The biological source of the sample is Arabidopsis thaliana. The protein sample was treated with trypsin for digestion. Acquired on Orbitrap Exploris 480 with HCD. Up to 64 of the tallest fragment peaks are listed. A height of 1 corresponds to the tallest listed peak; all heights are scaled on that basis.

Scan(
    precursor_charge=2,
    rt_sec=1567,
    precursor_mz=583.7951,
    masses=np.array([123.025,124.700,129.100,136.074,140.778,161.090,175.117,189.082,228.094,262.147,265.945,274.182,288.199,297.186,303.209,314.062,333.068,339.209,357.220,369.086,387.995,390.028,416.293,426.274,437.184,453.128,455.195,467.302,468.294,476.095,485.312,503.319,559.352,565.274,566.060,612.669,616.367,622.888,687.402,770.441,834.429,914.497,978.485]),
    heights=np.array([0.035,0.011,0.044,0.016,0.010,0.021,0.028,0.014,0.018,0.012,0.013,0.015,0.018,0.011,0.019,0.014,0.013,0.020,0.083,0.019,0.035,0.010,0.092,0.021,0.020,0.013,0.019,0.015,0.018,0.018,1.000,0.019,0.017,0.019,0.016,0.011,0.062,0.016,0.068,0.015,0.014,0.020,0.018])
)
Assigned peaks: a2+ 161.09, y1+ 175.12, b2+ 189.08, b3-H2O+ 228.09, y2+ 288.20, y5+ 559.35, y6+ 616.37, y7+ 687.40, y8-CH4SO+ 770.44, y8+ 834.43, y10-CH4SO+ 914.50, y10+ 978.49
Possible peptides:
1. STGSM(ox)AGASILR	probable, 90%
Mods: oxidation on M5; Intensity explained: 16%; Cleavages seen: 7 of 11; Observed mass: 1165.576 Da; Order taken from the database: S1-T2, G3-S4, A8-I10